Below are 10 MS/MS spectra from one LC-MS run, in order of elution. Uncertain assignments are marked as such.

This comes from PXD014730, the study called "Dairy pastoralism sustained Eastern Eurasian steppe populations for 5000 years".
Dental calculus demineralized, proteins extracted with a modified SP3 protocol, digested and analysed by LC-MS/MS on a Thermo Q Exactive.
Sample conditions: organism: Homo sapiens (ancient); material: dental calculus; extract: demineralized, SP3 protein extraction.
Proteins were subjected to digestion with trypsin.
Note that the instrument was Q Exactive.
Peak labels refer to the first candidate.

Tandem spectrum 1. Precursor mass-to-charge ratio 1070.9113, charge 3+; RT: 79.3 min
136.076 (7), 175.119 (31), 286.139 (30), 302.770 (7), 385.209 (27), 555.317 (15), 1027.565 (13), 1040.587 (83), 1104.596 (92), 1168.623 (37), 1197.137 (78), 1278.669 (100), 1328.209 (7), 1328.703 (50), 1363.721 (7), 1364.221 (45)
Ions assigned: 175.119: y1 | 1040.587: y11 | 1104.596: y22²⁺ | 1168.623: y24²⁺ | 1197.137: y25²⁺ | 1278.669: y26²⁺ | 1328.209: y27²⁺ | 1363.721: y28²⁺ | 286.139: b3 | 385.209: b4 | 555.317: b6 | 136.076: immonium Y | 1328.703: y27²⁺ isotope | 1364.221: y28²⁺ isotope
Possible identities:
* GLDVVAVYGGAPYGPQIGALRDGAQVVVGTPGR with an M+1 precursor	90%
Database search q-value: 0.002; Measured neutral mass: 3209.712 Da (M+1 peak); Residues whose order the peaks leave open: G1-D3, G10-A11, P12-D22, G23-G32

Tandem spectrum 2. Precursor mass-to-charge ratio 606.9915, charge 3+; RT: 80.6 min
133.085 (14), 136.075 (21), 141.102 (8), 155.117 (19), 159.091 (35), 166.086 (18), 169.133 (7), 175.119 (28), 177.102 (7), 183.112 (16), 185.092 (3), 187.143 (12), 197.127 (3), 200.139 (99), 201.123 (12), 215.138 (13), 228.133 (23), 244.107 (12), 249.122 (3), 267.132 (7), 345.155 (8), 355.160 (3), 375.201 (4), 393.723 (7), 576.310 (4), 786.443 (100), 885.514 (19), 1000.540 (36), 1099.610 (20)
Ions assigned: 175.119: y1 | 576.310: y5 | 786.443: y7 | 393.723: y7²⁺ | 885.514: y8 | 1000.540: y9 | 1099.610: y10 | 228.133: b2 | 375.201: b3 | 200.139: a2 | 169.133: int. VP-CO | 183.112: int. LS-H2O | 197.127: int. VP | 201.123: int. LS | 244.107: int. GW | 249.122: int. FT | 345.155: int. TGW | 159.091: immonium W
Possible identities:
* NLFTGWVDVPLSEKGR with an M+1 precursor	99%
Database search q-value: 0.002; Measured neutral mass: 1817.953 Da (M+1 peak); Residues whose order the peaks leave open: N1-L2, T4-W6, P10-L11, S12-G15

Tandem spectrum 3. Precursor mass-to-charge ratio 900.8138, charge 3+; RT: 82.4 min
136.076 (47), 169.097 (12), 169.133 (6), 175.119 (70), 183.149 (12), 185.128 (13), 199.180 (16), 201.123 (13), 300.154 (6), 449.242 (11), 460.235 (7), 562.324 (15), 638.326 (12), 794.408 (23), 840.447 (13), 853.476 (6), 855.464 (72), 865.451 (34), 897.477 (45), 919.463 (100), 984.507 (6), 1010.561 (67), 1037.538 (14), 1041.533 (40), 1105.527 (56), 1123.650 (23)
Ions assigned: 175.119: y1 | 919.463: y8 | 460.235: y8²⁺ | 1105.527: y10 | 840.447: b8 | 897.477: b9 | 449.242: b9²⁺ | 1010.561: b10 | 1123.650: b11 | 562.324: b11²⁺ | 855.464: y8-CH4SO | 984.507: y9-CH4SO | 1041.533: y10-CH4SO | 185.128: int. IA | 201.123: int. SI | 300.154: int. IGE
Possible identities:
* RVDIGEAVGIIAAQSIGEPGTQLTM(+15.99)R with an M+2 precursor	80%
Measured neutral mass: 2699.420 Da (M+2 peak)

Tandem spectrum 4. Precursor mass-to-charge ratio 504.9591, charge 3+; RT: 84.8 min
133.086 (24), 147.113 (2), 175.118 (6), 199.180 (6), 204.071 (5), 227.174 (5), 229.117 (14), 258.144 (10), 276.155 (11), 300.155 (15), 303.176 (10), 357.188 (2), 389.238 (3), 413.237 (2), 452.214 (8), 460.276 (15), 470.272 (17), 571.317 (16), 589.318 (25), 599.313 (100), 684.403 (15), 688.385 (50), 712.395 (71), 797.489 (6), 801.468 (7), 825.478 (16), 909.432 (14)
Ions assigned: 147.113: y1 | 276.155: y2 | 389.238: y3 | 460.276: y4 | 589.318: y5 | 688.385: y6 | 801.468: y7 | 357.188: b3 | 470.272: b4 | 599.313: b5 | 712.395: b6 | 825.478: b7 | 258.144: y2-H2O | 571.317: a5 | 684.403: a6 | 797.489: a7 | 199.180: int. LI-CO | 227.174: int. LI | 229.117: int. VE | 300.155: int. VEA | 413.237: int. IVEA
Possible identities:
* REALELIVEAIEK	99%
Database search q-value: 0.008; Measured neutral mass: 1511.855 Da; Residues whose order the peaks leave open: R1-A3

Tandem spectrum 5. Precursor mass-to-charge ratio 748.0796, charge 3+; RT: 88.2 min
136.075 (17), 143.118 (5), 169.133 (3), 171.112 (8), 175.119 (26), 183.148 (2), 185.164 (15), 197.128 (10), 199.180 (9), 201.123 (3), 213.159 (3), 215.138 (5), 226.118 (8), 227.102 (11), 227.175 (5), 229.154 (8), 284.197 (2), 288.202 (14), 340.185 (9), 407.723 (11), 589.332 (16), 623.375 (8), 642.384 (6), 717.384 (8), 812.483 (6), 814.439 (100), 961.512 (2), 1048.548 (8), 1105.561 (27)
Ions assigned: 175.119: y1 | 288.202: y2 | 589.332: y5 | 717.384: y6 | 814.439: y7 | 407.723: y7²⁺ | 961.512: y8 | 1048.548: y9 | 1105.561: y10 | 171.112: b2 | 284.197: b3 | 623.375: b6 | 143.118: a2 | 197.128: int. TI-H2O | 215.138: int. TI | 226.118: int. PQ | 227.102: int. PE | 340.185: int. LPE
Possible identities:
* LGLPELPTTTIGSFPQTAEIR with an M+1 precursor	99%
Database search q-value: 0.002; Measured neutral mass: 2241.217 Da (M+1 peak); Residues whose order the peaks leave open: L1-G2, P4-L6, P7-I11, T17-E19

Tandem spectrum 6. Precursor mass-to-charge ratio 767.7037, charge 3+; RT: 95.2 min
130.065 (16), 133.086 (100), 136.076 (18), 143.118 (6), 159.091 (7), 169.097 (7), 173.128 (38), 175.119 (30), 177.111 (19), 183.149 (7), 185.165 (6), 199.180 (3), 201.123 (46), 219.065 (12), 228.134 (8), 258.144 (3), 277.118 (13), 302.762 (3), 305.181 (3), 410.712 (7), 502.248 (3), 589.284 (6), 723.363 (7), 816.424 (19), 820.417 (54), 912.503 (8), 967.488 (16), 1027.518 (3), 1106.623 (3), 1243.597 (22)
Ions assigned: 305.181: y3 | 723.363: y7 | 820.417: y8 | 410.712: y8²⁺ | 967.488: y9 | 1243.597: y11 | 201.123: b2 | 173.128: a2 | 169.097: int. PA | 277.118: int. FE | 159.091: immonium W
Possible identities:
* TVVWN(+0.98)GPM(+15.99)GVFEFPAFAEGTK	85%
Measured neutral mass: 2300.089 Da; Residues whose order the peaks leave open: T1-V2, V3-V10, F11-E12, A15-E18, G19-K21

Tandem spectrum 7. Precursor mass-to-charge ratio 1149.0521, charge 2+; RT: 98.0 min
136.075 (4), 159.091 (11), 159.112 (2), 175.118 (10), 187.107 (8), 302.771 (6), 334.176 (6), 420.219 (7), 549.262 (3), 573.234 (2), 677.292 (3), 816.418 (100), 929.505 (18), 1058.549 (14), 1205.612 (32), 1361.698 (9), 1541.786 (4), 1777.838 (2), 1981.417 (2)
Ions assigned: 175.118: y1 | 420.219: y4 | 549.262: y5 | 816.418: y8 | 929.505: y9 | 1058.549: y10 | 1205.612: y11 | 1361.698: y13 | 1777.838: y17 | 187.107: b2 | 334.176: b3 | 1541.786: y15-CH4SO | 159.112: a2 | 677.292: int. PM(+15.99)GVFE | 159.091: immonium W
Possible identities:
* SVFWN(+0.98)GPM(+15.99)GVFEIPGLESGTR	90%
Measured neutral mass: 2296.090 Da; Residues whose order the peaks leave open: S1-V2, N5-M8, G9-V10, P14-L16, S18-T20

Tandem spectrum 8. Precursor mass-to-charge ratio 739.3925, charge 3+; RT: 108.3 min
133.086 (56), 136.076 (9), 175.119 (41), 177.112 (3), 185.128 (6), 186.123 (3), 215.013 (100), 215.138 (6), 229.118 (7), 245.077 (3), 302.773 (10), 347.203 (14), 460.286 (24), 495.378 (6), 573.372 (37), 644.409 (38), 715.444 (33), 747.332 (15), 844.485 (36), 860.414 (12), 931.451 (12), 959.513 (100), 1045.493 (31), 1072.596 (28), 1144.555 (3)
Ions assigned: 175.119: y1 | 347.203: y3 | 460.286: y4 | 573.372: y5 | 644.409: y6 | 715.444: y7 | 844.485: y8 | 959.513: y9 | 1072.596: y10 | 747.332: b8 | 860.414: b9 | 931.451: b10 | 1045.493: b11 | 1144.555: b12 | 185.128: int. LA | 215.138: int. LT | 229.118: int. DL | 245.077: int. N(+0.98)E
Possible identities:
* TPGFTGADLANVLN(+0.98)EAALLTAR	90%
Measured neutral mass: 2215.156 Da; Residues whose order the peaks leave open: T1-D8, T20-A21

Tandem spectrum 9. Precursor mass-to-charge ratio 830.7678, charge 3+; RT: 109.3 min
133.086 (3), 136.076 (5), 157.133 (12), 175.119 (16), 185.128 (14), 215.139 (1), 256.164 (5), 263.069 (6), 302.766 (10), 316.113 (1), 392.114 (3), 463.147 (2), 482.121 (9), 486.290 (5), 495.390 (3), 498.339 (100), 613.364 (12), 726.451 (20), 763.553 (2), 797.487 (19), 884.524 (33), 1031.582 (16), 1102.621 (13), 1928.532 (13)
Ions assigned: 175.119: y1 | 498.339: y4 | 613.364: y5 | 726.451: y6 | 797.487: y7 | 884.524: y8 | 1031.582: y9 | 1102.621: y10 | 185.128: b2 | 256.164: b3 | 157.133: a2 | 316.113: int. DEA
Possible identities:
* ALAAETDILLMDEAFSALDPLIR with an M+2 precursor	90%
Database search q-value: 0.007; Measured neutral mass: 2489.282 Da (M+2 peak); Residues whose order the peaks leave open: A1-L2, A4-E13, P20-I22

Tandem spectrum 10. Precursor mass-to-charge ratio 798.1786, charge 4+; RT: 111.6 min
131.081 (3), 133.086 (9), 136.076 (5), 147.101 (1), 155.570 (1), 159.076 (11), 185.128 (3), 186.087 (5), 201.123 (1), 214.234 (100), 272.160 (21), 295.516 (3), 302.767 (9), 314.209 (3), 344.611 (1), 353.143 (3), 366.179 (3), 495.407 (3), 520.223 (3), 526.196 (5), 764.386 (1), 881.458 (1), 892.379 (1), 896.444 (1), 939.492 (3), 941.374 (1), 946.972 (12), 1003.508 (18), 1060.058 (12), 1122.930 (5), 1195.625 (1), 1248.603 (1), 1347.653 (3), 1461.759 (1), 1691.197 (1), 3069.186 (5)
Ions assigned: 520.223: y4 | 892.379: y7 | 1248.603: y10 | 1347.653: y11 | 896.444: y15²⁺ | 946.972: y16²⁺ | 1003.508: y17²⁺ | 1060.058: y18²⁺ | 1195.625: y21²⁺ | 159.076: b2 | 272.160: b3 | 939.492: b11-H2O | 131.081: a2 | 314.209: int. SLL
Possible identities:
* SALANAASIASLLLTTETLVVEKKEDEEDK with an M+1 precursor	90%
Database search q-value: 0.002; Measured neutral mass: 3188.685 Da (M+1 peak); Residues whose order the peaks leave open: S1-A2, A4-I9, A10-L12, T16-L19, V21-K23, K24-D26, E27-K30